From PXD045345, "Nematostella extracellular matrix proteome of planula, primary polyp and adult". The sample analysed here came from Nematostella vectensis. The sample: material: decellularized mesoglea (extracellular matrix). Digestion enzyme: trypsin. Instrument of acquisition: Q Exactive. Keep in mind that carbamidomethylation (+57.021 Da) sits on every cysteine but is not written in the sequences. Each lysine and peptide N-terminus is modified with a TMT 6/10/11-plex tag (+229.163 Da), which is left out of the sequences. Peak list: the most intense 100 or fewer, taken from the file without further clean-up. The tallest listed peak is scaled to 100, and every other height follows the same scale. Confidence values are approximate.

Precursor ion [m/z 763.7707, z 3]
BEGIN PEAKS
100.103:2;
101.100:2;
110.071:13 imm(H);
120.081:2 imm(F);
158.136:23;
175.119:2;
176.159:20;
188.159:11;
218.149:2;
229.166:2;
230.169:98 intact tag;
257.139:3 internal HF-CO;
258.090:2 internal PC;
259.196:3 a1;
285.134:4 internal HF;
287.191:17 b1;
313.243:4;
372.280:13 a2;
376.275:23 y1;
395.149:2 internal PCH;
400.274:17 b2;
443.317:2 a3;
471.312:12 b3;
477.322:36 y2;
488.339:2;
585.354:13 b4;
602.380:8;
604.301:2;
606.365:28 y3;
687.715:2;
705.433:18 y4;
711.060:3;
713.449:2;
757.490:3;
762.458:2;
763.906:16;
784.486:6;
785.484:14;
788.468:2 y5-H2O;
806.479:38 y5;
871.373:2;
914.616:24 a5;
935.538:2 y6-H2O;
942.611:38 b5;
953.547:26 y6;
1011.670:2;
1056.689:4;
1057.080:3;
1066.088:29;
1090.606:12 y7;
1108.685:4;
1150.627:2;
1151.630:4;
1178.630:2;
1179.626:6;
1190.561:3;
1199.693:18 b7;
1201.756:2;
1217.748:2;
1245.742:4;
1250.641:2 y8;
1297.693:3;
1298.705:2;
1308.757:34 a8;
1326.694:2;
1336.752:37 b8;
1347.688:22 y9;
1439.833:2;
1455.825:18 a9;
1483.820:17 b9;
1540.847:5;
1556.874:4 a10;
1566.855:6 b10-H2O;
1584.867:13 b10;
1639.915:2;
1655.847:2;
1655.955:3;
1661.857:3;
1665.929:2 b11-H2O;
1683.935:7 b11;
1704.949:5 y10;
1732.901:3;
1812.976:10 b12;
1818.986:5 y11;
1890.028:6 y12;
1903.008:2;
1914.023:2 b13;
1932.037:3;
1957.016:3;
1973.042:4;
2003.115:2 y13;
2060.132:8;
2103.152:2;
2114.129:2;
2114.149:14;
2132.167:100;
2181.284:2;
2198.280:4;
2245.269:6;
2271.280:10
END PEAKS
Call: GIANKPCHFTVETK (confidence 99%)
Elemental formula: C94[13C]12H172N23[15N]3O27S | Calculated mass: 2288.2920 Da | Explained intensity: 63% | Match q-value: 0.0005